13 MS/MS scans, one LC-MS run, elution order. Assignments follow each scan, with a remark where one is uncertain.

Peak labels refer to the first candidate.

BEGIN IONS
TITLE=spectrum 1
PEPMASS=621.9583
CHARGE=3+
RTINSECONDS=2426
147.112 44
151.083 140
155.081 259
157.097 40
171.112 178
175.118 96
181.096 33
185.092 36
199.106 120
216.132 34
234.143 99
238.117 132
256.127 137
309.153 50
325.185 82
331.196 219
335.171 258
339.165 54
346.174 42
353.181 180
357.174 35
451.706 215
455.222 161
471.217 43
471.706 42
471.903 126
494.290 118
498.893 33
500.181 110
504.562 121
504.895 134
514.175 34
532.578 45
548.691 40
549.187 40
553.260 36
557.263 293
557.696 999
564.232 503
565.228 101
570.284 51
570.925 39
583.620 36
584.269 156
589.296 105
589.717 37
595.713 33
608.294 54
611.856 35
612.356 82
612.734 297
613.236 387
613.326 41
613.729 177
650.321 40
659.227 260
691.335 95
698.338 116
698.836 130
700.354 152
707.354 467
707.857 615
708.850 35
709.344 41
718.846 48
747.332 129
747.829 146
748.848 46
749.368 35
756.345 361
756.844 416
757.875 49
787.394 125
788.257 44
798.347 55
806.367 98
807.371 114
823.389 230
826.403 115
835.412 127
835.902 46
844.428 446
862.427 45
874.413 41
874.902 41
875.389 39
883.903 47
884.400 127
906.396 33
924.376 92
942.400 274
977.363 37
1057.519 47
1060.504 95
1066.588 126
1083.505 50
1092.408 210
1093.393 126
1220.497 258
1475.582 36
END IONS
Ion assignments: 147.11 -> y1 | 155.08 -> b2 | 157.10 -> y3-H2O^2 | 216.13 -> y2-H2O | 234.14 -> y2 | 238.12 -> internal-GPT-H2O | 256.13 -> internal-GPT | 325.19 -> a4 | 331.20 -> y3 | 335.17 -> b4-H2O | 353.18 -> b4 | 357.17 -> internal-TPSA | 471.22 -> internal-PSATN | 471.71 -> y9^2 | 570.28 -> internal-PSATNV | 589.30 -> parent-H3PO4^3 | 608.29 -> b7 | 691.34 -> b8-H2O | 707.35 -> y15-H3PO4^2 | 707.86 -> y15-H3PO4^2 M+1 | 709.34 -> b8 | 747.33 -> y15-H2O^2 | 747.83 -> y15-NH3^2 | 756.35 -> y15^2 | 756.84 -> y15^2 M+1 | 757.88 -> y16-H3PO4^2 | 787.39 -> y8-H3PO4 | 798.35 -> y7 | 806.37 -> b9-NH3 | 823.39 -> b9 | 844.43 -> y9-H3PO4 | 874.90 -> y18-H2O^2 | 875.39 -> y18-NH3^2 | 883.90 -> y18^2 | 942.40 -> y9
Putative IDs:
* PGPTPSATNVGSSGRS[Phospho]PSK (85%)
* PGPTPSATNVGSS[Phospho]GRSPSK (10%)
The peaks do not settle the modification site.
PTMs: phosphorylation on S16; Error: +0.4 ppm; Protein: Protein transport protein Sec61 subunit beta (Sec61b, F7F271); Residues: 2-20

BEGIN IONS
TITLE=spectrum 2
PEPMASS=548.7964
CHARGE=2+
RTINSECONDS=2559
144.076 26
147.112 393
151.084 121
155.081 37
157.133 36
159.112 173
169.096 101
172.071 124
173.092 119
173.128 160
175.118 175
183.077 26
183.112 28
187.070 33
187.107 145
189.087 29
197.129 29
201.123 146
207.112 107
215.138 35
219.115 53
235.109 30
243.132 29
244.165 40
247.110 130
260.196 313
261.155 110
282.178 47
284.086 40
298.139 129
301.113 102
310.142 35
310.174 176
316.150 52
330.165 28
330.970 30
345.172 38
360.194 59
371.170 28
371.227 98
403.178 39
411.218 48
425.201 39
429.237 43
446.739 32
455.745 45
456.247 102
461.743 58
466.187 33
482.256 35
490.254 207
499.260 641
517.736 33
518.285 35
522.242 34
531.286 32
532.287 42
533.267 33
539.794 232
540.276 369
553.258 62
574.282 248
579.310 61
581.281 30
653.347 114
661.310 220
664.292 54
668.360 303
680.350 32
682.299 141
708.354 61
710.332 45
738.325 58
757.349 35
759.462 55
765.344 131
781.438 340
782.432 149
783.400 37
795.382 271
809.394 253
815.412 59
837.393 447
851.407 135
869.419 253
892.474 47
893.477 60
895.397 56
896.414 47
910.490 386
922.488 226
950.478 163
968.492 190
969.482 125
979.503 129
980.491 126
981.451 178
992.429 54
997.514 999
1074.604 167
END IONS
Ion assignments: -
Putative IDs: unknown

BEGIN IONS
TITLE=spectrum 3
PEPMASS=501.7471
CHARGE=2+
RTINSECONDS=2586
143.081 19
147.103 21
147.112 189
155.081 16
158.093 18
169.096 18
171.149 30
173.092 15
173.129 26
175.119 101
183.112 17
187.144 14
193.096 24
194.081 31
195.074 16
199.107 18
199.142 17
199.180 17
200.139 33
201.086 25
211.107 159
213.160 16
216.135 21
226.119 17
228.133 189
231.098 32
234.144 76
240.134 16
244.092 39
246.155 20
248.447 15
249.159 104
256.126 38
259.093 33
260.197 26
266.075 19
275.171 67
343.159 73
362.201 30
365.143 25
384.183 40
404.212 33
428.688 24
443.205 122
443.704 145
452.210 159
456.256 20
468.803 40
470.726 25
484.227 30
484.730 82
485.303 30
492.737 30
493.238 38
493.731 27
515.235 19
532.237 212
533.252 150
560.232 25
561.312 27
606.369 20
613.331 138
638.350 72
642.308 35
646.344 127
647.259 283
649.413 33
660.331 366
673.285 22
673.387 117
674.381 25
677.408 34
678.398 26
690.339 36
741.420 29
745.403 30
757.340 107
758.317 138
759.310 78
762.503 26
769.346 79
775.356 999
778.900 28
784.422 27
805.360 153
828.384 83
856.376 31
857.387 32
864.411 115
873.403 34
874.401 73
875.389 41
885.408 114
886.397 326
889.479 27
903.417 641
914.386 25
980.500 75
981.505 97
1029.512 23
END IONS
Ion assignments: 147.11 -> y1 | 200.14 -> a2 | 211.11 -> b2-NH3 | 216.14 -> y2-H2O | 228.13 -> b2 | 234.14 -> y2 | 266.08 -> internal-QD[Cation:Na] | 362.20 -> y3 | 365.14 -> b3 | 443.21 -> y7-H2O^2 | 443.70 -> y7-NH3^2 | 452.21 -> y7^2 | 492.74 -> parent-H2O^2 | 493.24 -> parent-NH3^2 | 638.35 -> y5 | 757.34 -> y6-H2O | 769.35 -> b6 | 775.36 -> y6 | 828.38 -> a7 | 856.38 -> b7 | 857.39 -> b7 M+1 | 885.41 -> y7-H2O | 886.40 -> y7-NH3 | 903.42 -> y7
Putative IDs:
* VQDYIQSK with a sodium ion in place of a proton (+21.982 Da) (unlocalised) (90%)
Protein: 6-phosphofructo-2-kinase/fructose-2,6-bisphosphatase 2 (Pfkfb2, Q9JJH5); Residues: 233-240

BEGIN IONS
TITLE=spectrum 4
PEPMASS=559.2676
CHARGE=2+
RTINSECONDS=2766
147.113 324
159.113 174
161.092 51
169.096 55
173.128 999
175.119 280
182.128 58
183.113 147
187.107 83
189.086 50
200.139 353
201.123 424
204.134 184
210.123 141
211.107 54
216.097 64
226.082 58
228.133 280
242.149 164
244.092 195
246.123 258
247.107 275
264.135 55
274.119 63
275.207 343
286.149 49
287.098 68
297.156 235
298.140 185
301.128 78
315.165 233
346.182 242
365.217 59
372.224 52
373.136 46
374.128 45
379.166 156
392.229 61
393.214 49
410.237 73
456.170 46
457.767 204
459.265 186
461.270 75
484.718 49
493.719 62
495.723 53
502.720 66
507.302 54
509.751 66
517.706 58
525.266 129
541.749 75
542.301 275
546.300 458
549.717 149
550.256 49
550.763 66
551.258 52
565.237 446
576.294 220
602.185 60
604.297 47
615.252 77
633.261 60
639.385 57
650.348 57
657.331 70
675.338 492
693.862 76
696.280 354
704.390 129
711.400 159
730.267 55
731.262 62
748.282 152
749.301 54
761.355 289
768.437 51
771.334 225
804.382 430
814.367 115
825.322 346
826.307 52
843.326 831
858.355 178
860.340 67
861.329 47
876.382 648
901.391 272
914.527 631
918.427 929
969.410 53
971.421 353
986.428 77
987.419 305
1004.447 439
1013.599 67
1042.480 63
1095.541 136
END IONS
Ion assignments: 147.11 -> y1 | 242.15 -> b2 | 275.21 -> y2 | 372.22 -> y3-H2O | 493.72 -> y7-H2O^2 | 502.72 -> y7^2 | 550.26 -> parent-H2O^2 | 550.76 -> parent-H2O^2 M+1 | 565.24 -> b4 | 602.19 -> internal-D[Cation:Na]WYD | 825.32 -> b6-H2O | 826.31 -> b6-NH3 | 843.33 -> b6 | 876.38 -> y6 | 971.42 -> b7 | 986.43 -> y7-H2O | 987.42 -> y7-NH3 | 1004.45 -> y7
Putative IDs:
* IQDWYDKK and a sodium ion in place of a proton (+21.982 Da), position not fixed by the fragments (90%)
Protein: Keratin, type I cytoskeletal 9 (KRT9, P35527); Residues: 185-192

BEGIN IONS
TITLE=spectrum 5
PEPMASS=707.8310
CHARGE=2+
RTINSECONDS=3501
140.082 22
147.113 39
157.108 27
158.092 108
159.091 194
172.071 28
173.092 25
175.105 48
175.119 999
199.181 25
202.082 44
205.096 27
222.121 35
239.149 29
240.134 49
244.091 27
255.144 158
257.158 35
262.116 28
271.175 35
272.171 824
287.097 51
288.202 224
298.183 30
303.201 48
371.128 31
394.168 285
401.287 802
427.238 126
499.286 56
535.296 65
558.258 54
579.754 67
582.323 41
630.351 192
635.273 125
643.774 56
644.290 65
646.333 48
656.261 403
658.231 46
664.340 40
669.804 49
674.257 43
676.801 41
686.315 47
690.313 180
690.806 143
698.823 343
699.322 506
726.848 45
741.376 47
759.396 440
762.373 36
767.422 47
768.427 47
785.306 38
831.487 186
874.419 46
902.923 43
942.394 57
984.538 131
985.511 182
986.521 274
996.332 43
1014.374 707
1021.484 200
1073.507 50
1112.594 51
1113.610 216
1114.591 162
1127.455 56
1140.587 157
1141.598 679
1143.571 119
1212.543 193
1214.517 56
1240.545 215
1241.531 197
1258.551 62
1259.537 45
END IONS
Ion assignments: 157.11 -> y1-H2O | 158.09 -> y1-NH3 | 175.12 -> y1 | 239.15 -> b2-H2O | 240.13 -> b2-NH3 | 244.09 -> internal-EN | 257.16 -> b2 | 271.18 -> y2-NH3 | 288.20 -> y2 | 394.17 -> b3 | 401.29 -> y3 | 499.29 -> y4-NH3 | 579.75 -> y9^2 | 630.35 -> y5 | 635.27 -> y10-NH3^2 | 643.77 -> y10^2 | 656.26 -> b5 | 698.82 -> parent-H2O^2 | 699.32 -> parent-NH3^2 | 741.38 -> y6-H2O | 759.40 -> y6 | 785.31 -> b6 | 874.42 -> y7 | 1014.37 -> b8 | 1021.48 -> y8 | 1127.46 -> b9 | 1212.54 -> a10 | 1240.55 -> b10
Putative IDs:
* KQDFDENDILR plus a sodium ion in place of a proton (+21.982 Da), site not determined (90%)

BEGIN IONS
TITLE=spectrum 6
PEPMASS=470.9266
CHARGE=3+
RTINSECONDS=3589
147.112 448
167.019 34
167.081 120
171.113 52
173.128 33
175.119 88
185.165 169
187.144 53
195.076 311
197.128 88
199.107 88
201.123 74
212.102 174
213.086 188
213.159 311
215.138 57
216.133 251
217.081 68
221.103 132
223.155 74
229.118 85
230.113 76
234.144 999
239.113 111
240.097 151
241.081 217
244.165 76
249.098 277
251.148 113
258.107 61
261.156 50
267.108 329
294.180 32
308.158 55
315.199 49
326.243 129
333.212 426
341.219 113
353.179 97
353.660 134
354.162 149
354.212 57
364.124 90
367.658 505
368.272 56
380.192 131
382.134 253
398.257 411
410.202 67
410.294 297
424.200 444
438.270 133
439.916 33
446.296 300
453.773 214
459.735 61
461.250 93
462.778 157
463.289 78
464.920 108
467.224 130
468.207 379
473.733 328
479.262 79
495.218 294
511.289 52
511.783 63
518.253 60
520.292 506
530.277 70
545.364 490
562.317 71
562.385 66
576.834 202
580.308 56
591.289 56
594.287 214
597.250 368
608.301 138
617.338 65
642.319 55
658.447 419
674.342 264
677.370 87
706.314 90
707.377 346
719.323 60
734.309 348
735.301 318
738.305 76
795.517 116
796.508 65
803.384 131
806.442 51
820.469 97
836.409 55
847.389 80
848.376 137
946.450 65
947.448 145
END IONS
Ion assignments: 147.11 -> y1 | 185.17 -> internal-IV-CO | 201.12 -> internal-LD-CO | 213.16 -> internal-IV | 215.14 -> y4-NH3^2 | 216.13 -> y2-H2O | 223.16 -> internal-HI-CO | 229.12 -> internal-LD | 230.11 -> a2 | 234.14 -> y2 | 239.11 -> internal-EH-CO | 240.10 -> b2-H2O | 241.08 -> b2-NH3 | 249.10 -> internal-EH-H2O | 251.15 -> internal-HI | 258.11 -> b2 | 267.11 -> internal-EH | 315.20 -> y3-H2O | 326.24 -> internal-IVI | 333.21 -> y3 | 353.18 -> b3-H2O | 354.16 -> b3-NH3 | 364.12 -> internal-DEH-H2O | 367.66 -> b6-H2O^2 | 380.19 -> internal-EHI | 382.13 -> internal-DEH | 398.26 -> y7^2 | 424.20 -> b7-H2O^2 | 446.30 -> y4 | 453.77 -> y8-H2O^2 | 462.78 -> y8^2 | 464.92 -> parent-NH3^3 | 468.21 -> b4-H2O | 473.73 -> b8-H2O^2 | 479.26 -> internal-EHIV | 495.22 -> internal-LDEH | 511.29 -> y9-H2O^2 | 511.78 -> y9-NH3^2 | 520.29 -> y9^2 | 530.28 -> b9-H2O^2 | 545.36 -> y5 | 576.83 -> y10^2 | 597.25 -> b5-H2O | 658.45 -> y6 | 734.31 -> b6-H2O | 847.39 -> b7-H2O | 848.38 -> b7-NH3 | 947.45 -> b8-NH3
Putative IDs:
* QELDEHIVIVSK via the M+1 peak (99%)
PTMs: none

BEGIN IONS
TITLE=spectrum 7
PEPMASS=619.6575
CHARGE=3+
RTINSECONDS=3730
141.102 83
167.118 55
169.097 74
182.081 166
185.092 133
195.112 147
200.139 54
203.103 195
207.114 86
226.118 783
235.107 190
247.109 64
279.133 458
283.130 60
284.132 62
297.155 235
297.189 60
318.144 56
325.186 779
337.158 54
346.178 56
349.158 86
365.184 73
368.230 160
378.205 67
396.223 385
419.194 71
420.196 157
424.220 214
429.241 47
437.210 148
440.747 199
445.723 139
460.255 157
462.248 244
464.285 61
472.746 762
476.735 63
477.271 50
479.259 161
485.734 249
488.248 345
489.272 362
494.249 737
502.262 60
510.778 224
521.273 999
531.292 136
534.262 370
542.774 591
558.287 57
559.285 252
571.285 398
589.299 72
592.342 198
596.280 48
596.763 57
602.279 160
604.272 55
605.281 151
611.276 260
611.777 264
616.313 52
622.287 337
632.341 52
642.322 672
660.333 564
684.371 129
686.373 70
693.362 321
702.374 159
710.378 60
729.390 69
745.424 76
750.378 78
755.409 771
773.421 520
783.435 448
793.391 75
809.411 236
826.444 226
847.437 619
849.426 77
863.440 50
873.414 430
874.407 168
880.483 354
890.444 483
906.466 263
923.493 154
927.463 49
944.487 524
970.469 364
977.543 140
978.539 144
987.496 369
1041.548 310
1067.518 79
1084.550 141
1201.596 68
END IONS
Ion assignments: 141.10 -> a2 | 169.10 -> b2 | 200.14 -> y2-H2O | 297.16 -> b3 | 325.19 -> internal-PQV | 365.18 -> y3 | 368.23 -> a4 | 396.22 -> b4 | 429.24 -> y4-CH4SO | 437.21 -> y7-NH3^2 | 445.72 -> y7^2 | 462.25 -> y8-CH4SO^2 | 477.27 -> internal-VYTI | 485.73 -> y8-NH3^2 | 488.25 -> internal-PQVY | 494.25 -> y8^2 | 510.78 -> y9-CH4SO^2 | 531.29 -> a5 | 534.26 -> y9-NH3^2 | 542.77 -> y9^2 | 558.29 -> y5-CH4SO | 559.29 -> b5 | 589.30 -> internal-PQVYT | 604.27 -> y5-H2O | 622.29 -> y5 | 632.34 -> a6 | 642.32 -> b6-H2O | 660.33 -> b6 | 729.39 -> y6-CH4SO | 745.42 -> a7 | 755.41 -> b7-H2O | 773.42 -> b7 | 793.39 -> y6 | 826.44 -> y7-CH4SO | 873.41 -> y7-NH3 | 890.44 -> y7 | 923.49 -> y8-CH4SO | 970.47 -> y8-NH3 | 987.50 -> y8 | 1067.52 -> y9-NH3 | 1084.55 -> y9
Putative IDs:
* APQVYTIPPPK[Carbamyl]EQM[Oxidation]AK (90%)
PTMs: carbamylation on K11 and oxidation on M14; Error: +0.2 ppm

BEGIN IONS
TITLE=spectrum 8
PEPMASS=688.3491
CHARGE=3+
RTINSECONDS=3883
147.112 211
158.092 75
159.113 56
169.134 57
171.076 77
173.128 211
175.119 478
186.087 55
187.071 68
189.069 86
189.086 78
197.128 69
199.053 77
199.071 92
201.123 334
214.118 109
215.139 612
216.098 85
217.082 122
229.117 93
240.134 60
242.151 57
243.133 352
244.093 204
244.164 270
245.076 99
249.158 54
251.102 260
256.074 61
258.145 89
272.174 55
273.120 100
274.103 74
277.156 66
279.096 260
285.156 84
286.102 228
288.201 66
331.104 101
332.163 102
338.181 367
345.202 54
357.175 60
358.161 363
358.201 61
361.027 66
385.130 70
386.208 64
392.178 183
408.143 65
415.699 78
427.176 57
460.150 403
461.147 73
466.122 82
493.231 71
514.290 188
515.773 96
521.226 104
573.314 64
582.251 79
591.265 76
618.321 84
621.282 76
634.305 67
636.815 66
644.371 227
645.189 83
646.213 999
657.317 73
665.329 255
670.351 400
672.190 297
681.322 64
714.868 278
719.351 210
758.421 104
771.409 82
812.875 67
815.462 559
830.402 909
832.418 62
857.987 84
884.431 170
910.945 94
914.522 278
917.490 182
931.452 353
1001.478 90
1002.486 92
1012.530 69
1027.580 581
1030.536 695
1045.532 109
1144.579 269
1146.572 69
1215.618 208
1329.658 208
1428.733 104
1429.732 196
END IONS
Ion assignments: 147.11 -> y1 | 215.14 -> a2 | 243.13 -> b2 | 258.15 -> y2-H2O | 285.16 -> internal-VNA | 358.16 -> b3 | 392.18 -> internal-DYI | 493.23 -> a4 | 515.77 -> y9^2 | 521.23 -> b4 | 591.27 -> y5 | 634.31 -> b5 | 665.33 -> y12^2 | 714.87 -> y13^2 | 719.35 -> y6 | 771.41 -> y14^2 | 1012.53 -> y9-H2O | 1030.54 -> y9 | 1144.58 -> y10 | 1215.62 -> y11 | 1329.66 -> y12 | 1428.73 -> y13 | 1429.73 -> y13 M+1
Putative IDs:
* LEDYIVNANPTLKEEGEK via the M+1 peak (99%)
PTMs: none; Protein: Similar to expressed sequence AW413625 (Predicted) (Fam111a, A6I0E1); Residues: 291-308

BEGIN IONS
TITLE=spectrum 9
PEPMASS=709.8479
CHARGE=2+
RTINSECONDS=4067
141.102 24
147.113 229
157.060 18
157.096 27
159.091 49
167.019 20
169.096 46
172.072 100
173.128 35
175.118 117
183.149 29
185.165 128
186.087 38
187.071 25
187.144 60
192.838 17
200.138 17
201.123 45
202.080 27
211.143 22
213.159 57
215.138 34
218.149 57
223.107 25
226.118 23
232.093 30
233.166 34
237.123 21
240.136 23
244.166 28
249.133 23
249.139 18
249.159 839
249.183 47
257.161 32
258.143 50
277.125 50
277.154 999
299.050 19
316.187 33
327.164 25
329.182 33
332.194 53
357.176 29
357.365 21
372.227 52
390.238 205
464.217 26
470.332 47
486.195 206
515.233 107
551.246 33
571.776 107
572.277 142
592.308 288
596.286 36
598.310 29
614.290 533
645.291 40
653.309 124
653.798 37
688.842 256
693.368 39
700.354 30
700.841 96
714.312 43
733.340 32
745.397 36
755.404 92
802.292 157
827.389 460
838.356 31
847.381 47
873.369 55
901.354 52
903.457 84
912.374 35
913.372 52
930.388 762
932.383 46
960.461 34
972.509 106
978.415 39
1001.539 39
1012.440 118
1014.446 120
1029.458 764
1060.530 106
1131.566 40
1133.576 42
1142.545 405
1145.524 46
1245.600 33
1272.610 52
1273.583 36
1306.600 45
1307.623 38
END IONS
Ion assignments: 147.11 -> y1 | 157.10 -> internal-VG | 185.17 -> internal-IV-CO | 186.09 -> internal-GQ | 202.08 -> internal-GGS | 213.16 -> internal-IV | 249.16 -> a2 | 257.16 -> y2-H2O | 258.14 -> y2-NH3 | 277.15 -> b2 | 332.19 -> y3 | 372.23 -> b3-H2O | 390.24 -> b3 | 515.23 -> y10^2 | 571.78 -> y11^2 | 572.28 -> y11^2 M+1 | 592.31 -> y5 | 653.31 -> y12^2 | 700.84 -> parent-H2O^2 | 827.39 -> b8 | 873.37 -> y8 | 912.37 -> y9-H2O | 913.37 -> y9-NH3 | 930.39 -> y9 | 1012.44 -> y10-NH3 | 1029.46 -> y10 | 1142.55 -> y11
Putative IDs:
* LYIVGGSDPYGQK, carrying a sodium ion in place of a proton (+21.982 Da) at an undetermined site (90%)

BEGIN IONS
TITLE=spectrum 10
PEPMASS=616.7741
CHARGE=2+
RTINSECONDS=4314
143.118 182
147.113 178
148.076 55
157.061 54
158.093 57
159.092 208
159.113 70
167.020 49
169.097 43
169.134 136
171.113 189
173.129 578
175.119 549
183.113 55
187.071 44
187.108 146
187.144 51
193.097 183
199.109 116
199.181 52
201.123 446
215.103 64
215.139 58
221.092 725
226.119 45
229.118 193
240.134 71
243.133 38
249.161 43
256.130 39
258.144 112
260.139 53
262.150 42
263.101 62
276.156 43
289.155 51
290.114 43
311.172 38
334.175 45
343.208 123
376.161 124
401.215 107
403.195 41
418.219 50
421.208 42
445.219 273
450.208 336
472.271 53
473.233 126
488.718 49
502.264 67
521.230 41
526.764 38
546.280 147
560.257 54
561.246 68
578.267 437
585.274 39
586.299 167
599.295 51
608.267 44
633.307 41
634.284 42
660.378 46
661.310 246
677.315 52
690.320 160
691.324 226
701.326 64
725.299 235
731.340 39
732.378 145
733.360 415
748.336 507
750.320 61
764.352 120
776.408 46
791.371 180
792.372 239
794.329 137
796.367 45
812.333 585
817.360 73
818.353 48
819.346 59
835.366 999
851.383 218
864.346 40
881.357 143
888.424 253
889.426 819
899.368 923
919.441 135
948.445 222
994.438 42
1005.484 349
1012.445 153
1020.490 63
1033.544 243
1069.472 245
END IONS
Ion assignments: 158.09 -> y1-NH3 | 159.09 -> imm W | 175.12 -> y1 | 193.10 -> a2 | 221.09 -> b2 | 240.13 -> internal-GLS-H2O | 258.14 -> internal-GLS | 334.18 -> b3 | 376.16 -> y2-NH3 | 403.20 -> b4-H2O | 421.21 -> b4 | 450.21 -> y3 | 560.26 -> y4-H2O | 561.25 -> y4-NH3 | 578.27 -> y4 | 725.30 -> y5 | 748.34 -> y6-CH4SO | 794.33 -> y6-H2O | 812.33 -> y6 | 835.37 -> y7-CH4SO | 881.36 -> y7-H2O | 899.37 -> y7 | 948.45 -> y8-CH4SO | 994.44 -> y8-H2O | 1012.45 -> y8 | 1069.47 -> y9
Putative IDs:
* YGLSSM[Oxidation]QGW[Dioxidation]R (90%)
PTMs: oxidation on M6 and dioxidation on W9; Error: +3.6 ppm

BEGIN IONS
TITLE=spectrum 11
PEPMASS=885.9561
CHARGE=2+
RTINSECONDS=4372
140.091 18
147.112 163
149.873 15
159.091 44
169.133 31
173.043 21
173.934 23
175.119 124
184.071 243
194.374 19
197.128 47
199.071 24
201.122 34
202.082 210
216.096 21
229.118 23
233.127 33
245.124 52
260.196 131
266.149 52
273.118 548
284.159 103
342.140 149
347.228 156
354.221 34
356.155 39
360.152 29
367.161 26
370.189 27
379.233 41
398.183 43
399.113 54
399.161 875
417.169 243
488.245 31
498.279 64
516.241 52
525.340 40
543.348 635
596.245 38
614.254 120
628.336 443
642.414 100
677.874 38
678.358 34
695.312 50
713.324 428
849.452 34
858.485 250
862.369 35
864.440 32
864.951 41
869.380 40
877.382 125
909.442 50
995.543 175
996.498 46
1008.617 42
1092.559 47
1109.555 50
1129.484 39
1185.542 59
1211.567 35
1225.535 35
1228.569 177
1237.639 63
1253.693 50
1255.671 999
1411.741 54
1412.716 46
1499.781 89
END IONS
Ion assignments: 147.11 -> y1 | 169.13 -> internal-VP-CO | 184.07 -> b2-H2O | 197.13 -> internal-VP | 201.12 -> internal-SL | 202.08 -> b2 | 216.10 -> internal-ASG | 229.12 -> internal-EV | 245.12 -> a3 | 260.20 -> y2 | 266.15 -> internal-PVS-H2O | 273.12 -> b3 | 284.16 -> internal-PVS | 342.14 -> b4-H2O | 347.23 -> y3 | 360.15 -> b4 | 398.18 -> internal-PYH | 399.16 -> b5-H2O | 417.17 -> b5 | 488.25 -> a6 | 498.28 -> y9^2 | 516.24 -> b6 | 525.34 -> y5-H2O | 543.35 -> y5 | 614.25 -> internal-PYHSE | 628.34 -> y11^2 | 642.41 -> y6 | 677.87 -> y12^2 | 713.32 -> internal-PYHSEV | 858.49 -> y8 | 995.54 -> y9 | 1129.48 -> b11 | 1228.57 -> b12 | 1237.64 -> y11-H2O | 1255.67 -> y11 | 1411.74 -> y13
Putative IDs:
* [Carbamyl]-SAASGVPYHSEVPVSLK (90%)
PTMs: carbamylation on the N-terminus; Error: +1.6 ppm; Protein: Spectrin beta chain (Sptbn1, A6JQC5); Residues: 2241-2257

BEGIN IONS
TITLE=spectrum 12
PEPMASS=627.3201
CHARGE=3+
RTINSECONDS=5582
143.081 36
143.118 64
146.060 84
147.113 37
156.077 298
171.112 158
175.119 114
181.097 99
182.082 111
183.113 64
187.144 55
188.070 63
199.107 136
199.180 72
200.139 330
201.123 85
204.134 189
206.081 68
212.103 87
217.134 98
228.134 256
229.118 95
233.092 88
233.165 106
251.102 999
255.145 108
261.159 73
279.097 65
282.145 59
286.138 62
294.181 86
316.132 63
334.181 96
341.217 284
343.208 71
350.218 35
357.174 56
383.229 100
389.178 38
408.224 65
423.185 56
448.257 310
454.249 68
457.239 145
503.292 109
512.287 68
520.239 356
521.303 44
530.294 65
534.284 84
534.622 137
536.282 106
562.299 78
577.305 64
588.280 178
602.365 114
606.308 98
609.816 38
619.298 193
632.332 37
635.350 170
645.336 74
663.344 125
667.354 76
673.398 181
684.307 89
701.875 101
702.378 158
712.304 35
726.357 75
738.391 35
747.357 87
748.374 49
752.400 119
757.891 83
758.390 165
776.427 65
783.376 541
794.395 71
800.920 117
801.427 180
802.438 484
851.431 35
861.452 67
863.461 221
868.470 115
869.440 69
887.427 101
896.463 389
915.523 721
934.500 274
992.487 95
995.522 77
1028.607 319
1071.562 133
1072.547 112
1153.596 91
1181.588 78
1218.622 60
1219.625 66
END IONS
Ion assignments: 147.11 -> y1 | 204.13 -> y2 | 251.10 -> a2 | 279.10 -> b2 | 334.18 -> y3-NH3 | 383.23 -> internal-PTLA | 448.26 -> y4 | 530.29 -> internal-PTLAF | 534.28 -> y15^3 | 534.62 -> y15^3 M+1 | 536.28 -> y10^2 | 562.30 -> y5 | 609.82 -> y11^2 | 645.34 -> y12^2 | 663.34 -> y6 | 667.35 -> internal-PTLAFH | 701.88 -> y13^2 | 702.38 -> y13^2 M+1 | 752.40 -> y14^2 | 776.43 -> y7 | 800.92 -> y15^2 | 801.43 -> y15^2 M+1 | 863.46 -> y8 | 934.50 -> y9 | 1071.56 -> y10 | 1218.62 -> y11 | 1219.63 -> y11 M+1
Putative IDs:
* DYPTLAFHASLTNPFGK via the M+1 peak (99%)
PTMs: none; Protein: Nucleolar GTP-binding protein 2 (Gnl2, F7ENI9); Residues: 275-291

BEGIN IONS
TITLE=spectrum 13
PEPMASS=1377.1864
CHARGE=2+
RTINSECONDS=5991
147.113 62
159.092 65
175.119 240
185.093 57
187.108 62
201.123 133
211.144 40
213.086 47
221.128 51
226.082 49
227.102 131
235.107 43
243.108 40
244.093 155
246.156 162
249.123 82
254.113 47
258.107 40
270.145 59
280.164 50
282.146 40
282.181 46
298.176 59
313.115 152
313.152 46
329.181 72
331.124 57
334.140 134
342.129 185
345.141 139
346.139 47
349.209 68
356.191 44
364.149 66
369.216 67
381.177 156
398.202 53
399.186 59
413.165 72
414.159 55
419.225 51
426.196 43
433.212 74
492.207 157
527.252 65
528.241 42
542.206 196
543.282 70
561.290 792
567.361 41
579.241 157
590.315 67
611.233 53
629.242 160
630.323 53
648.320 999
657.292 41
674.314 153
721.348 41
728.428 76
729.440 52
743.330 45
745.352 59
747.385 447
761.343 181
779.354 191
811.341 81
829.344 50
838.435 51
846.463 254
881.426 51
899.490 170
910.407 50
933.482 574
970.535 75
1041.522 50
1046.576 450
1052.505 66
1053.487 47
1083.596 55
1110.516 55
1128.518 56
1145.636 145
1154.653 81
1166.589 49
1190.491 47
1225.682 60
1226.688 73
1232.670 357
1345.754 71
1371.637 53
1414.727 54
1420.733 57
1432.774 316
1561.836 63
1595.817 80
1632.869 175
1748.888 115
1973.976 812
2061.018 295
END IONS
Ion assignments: 147.11 -> y1 | 185.09 -> internal-SP | 187.11 -> internal-SV | 201.12 -> internal-SL | 213.09 -> internal-PD | 221.13 -> a2 | 227.10 -> internal-PE | 244.09 -> internal-DQ | 249.12 -> b2 | 280.16 -> internal-LSP-H2O | 298.18 -> internal-LSP | 313.12 -> internal-DQS-H2O | 329.18 -> internal-QSL | 331.12 -> internal-DQS | 342.13 -> internal-PED | 345.14 -> internal-TDQ | 346.14 -> b3-H2O | 349.21 -> y3 | 364.15 -> b3 | 399.19 -> internal-VSPD | 413.17 -> internal-PEDA | 492.21 -> b4 | 542.21 -> internal-PEDAE | 543.28 -> y5-H2O | 561.29 -> y5 | 579.24 -> b5 | 629.24 -> internal-PEDAES | 648.32 -> y6 | 674.31 -> b6-H2O | 747.39 -> y7 | 761.34 -> b7-H2O | 779.35 -> b7 | 846.46 -> y8 | 933.48 -> y9 | 1046.58 -> y10 | 1145.64 -> y11 | 1232.67 -> y12 | 1345.75 -> y13 | 1432.77 -> y14 | 1561.84 -> y15 | 1632.87 -> y16 | 1973.98 -> y19 | 2061.02 -> y20
Putative IDs:
* FTDQSLSPEDAESLSVLSVVSPDTTK via the M+1 peak (90%)
PTMs: none

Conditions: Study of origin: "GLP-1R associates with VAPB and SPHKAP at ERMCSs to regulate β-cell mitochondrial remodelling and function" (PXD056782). The sample was sourced from Rattus norvegicus. Sample conditions: material: beta cell line (insulinoma cells); extract: anti-FLAG co-immunoprecipitate, on-bead tryptic digest. Protease for the digest: trypsin. Instrument: Q Exactive; fragmentation: HCD.